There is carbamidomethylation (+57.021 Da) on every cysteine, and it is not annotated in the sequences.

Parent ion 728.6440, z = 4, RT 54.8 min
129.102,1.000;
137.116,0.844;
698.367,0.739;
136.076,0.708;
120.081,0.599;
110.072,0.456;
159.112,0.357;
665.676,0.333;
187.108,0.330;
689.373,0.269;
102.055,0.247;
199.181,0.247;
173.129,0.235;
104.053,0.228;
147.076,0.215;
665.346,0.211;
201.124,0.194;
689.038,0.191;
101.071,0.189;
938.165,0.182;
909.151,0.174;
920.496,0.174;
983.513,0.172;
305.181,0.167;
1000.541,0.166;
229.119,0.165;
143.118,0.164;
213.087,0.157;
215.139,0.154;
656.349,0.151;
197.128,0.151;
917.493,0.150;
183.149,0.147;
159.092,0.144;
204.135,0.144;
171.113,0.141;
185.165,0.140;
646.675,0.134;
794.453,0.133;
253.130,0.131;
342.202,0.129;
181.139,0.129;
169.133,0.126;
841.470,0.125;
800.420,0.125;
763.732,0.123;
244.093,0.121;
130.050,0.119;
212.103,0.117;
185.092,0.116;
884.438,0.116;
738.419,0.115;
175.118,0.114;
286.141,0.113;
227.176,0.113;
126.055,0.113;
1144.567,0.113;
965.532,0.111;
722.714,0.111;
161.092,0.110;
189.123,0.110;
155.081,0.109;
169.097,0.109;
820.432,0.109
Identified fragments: y(2) +GK (204.14); y(3) +T (305.18); y(9) (917.49); y(19)²⁺ (1000.54); y(25)³⁺ (909.15); y(26)³⁺ +S (938.17); b(2) +VS (187.11); y(1)-H2O (129.10); y(4)-NH3²⁺ (201.12); b(2)-H2O (169.10); a(2) (159.11); internal-VEI (342.20); imm(E) (102.06); imm(H) (110.07); imm(F) (120.08)
Sequences that fit:
* VSLDVNHFAPDELTVKTKDGVVEITGK, probability 90%
PTMs: none | Molecular formula: C129H211N33O43 | Calculated mass: 2910.5339 Da | Error: +4.5 ppm | Matched intensity: 32% | Backbone bonds with an ion: 6 of 26 | Protein match: Heat shock protein beta-1 (HSPB1, P04792) | Species: Homo sapiens | Observed mass: 2910.547 Da | Order not shown by the fragments: L3-F8, A9-K18, D19-I24, G26-K27

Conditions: Sample: Homo sapiens. The sample: strain: MCF-7; material: cell lysate; method: SILAC, Q Exactive; silac pair: MCF-7 vs MCF-7 control. Protease: trypsin. Ions fragmented via HCD.